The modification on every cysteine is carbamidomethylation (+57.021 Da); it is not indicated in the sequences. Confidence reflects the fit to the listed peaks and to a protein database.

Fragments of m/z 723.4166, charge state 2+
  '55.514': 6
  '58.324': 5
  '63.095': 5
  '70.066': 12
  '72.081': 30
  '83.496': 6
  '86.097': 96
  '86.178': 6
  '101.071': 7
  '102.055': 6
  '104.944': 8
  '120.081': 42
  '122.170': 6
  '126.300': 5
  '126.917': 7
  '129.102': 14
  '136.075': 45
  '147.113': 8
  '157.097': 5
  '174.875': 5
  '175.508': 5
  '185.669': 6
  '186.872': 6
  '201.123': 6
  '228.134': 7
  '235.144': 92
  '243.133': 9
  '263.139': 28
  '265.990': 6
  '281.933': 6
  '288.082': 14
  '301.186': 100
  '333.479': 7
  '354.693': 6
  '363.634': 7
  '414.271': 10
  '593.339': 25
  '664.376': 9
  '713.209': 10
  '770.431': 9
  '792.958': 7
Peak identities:
  147.113 y1 +K
  301.186 y3 +PG
  414.271 y4 +I
  263.139 b2 +YV
  129.102 y1-H2O
  235.144 a2
  201.123 internal SI
  70.066 imm. P
  72.081 imm. V
  86.097 imm. L/I
  136.075 imm. Y
Putative peptide: YVDSIIDLLIPGK (good)
Modified residues: none; Theoretical neutral mass: 1444.8177 Da; Precursor mass error: +0.6 ppm; Backbone bonds with an ion: 4 of 12; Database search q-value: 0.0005; Taxon: Cryptococcus neoformans; Measured neutral mass: 1444.819 Da

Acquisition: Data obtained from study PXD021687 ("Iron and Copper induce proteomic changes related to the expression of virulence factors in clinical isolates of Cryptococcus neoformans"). The sample is from Cryptococcus neoformans VNI. Enzyme used for proteolysis: trypsin. Instrument = Q Exactive HF.